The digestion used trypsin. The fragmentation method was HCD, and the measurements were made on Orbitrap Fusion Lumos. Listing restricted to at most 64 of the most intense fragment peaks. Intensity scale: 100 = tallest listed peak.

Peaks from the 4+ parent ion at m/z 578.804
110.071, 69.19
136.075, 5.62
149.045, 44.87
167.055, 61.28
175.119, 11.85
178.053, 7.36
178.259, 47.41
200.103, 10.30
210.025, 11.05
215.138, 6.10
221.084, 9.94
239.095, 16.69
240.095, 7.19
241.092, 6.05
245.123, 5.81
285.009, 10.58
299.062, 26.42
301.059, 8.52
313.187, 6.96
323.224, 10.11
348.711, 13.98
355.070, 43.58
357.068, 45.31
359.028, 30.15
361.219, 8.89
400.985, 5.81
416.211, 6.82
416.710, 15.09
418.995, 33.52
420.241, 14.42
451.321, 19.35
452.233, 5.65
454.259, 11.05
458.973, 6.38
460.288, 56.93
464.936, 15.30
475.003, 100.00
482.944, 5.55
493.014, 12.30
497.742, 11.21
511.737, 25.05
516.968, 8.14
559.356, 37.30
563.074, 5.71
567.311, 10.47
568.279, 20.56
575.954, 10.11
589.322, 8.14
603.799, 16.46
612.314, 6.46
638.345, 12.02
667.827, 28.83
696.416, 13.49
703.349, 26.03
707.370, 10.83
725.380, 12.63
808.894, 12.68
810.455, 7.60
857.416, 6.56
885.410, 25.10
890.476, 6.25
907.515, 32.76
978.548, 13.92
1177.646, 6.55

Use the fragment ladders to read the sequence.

Given a precursor m/z of 578.804 and a charge of 4+, the neutral mass equals 2311.187 Da.

Take water plus a proton (19.018) as the start and read the y series from the C-terminus:
y1 175.119: +156.101 = R
y3 361.219: +186.100 = a gap, perhaps S + V
y4 460.288: +99.069 = V
y5 559.356: +99.068 = V
y6 696.416: +137.060 = H
y7 810.455: +114.039 = N
y8 907.515: +97.060 = P
y9 978.548: +71.033 = A
y11 1177.646: +199.098 = a gap, perhaps A + Q
End of the y ladder to MH+: 1134.55 = an open gap

Starting from a proton (1.007), the b series reads from the N-terminus:
b1 420.241: +419.234 = D with the terminal +304.21
b2 567.311: +147.070 = F
b3 638.345: +71.034 = A
b4 725.380: +87.035 = S
b5 885.410: +160.030 = C(+57.02)

Across the two ladders, b 885.410 to the complement of y 1177.646: 250.15 = a gap, perhaps H + L/I

So far the sequence reads [+304.2071]-DFASC[+57.0215][250.15 Da][199.098 Da]APNHVV[186.100 Da]R, with masses in place of the unread parts.

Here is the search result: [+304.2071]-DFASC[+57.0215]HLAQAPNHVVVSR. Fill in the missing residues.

250.15: HL, 250.143 by calculation
199.098: AQ, 199.096 by calculation
186.100: VS, 186.100 by calculation
Whole peptide: calculated 2311.182 Da, measured 2311.187.

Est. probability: 99%
Marked peaks: 175.119 y_1, 361.219 y_3, 460.288 y_4, 559.356 y_5, 696.416 y_6, 348.711 y_6++, 810.455 y_7, 907.515 y_8, 454.259 y_8++, 978.548 y_9, 1177.646 y_11, 589.322 y_11++, 420.241 b_1, 567.311 b_2, 638.345 b_3, 725.380 b_4, 885.410 b_5, 511.737 b_6++, 568.279 b_7++, 603.799 b_8++, 667.827 b_9++, 703.349 b_10++, 808.894 b_12++, 245.123 y_2-NH3, 890.476 y_8-NH3, 707.370 b_4-H2O, 857.416 a_5, 200.103 int(AQ), 313.187 int(LAQ), 110.071 immonium H